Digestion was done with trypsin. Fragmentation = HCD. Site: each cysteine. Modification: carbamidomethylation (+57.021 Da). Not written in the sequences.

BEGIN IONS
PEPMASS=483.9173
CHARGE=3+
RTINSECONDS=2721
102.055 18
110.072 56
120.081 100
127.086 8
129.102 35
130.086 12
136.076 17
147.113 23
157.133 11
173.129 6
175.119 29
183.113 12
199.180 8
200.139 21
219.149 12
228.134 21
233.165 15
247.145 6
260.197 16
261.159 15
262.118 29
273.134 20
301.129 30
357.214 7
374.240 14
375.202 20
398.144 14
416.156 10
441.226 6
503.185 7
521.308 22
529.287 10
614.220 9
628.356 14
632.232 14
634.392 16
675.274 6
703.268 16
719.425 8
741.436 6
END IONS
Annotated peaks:
- imm. E, 102.055
- imm. H, 110.072
- imm. F, 120.081
- y1-H2O+, 129.102
- y1-NH3+, 130.086
- imm. Y, 136.076
- y1+, 147.113
- int(NI-CO), 200.139
- int(NI), 228.134
- y2+, 260.197
- y4++, 261.159
- int(FN), 262.118
- a2+, 273.134
- b2+, 301.129
- y3-NH3+, 357.214
- y3+, 374.240
- int(LFN), 375.202
- b3-H2O+, 398.144
- b3+, 416.156
- b4+, 503.185
- y4+, 521.308
- b5-H2O+, 614.220
- b5+, 632.232
- y5+, 634.392
- a6+, 675.274
- b6+, 703.268
Candidate sequences:
#1 HYDSEAILFNIK - 99%
PTMs: none
Molecular formula: C67H100N16O20
Monoisotopic mass: 1448.7300 Da
Backbone bonds with an ion: 10 of 11
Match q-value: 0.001
Termini: one end was not made by the enzyme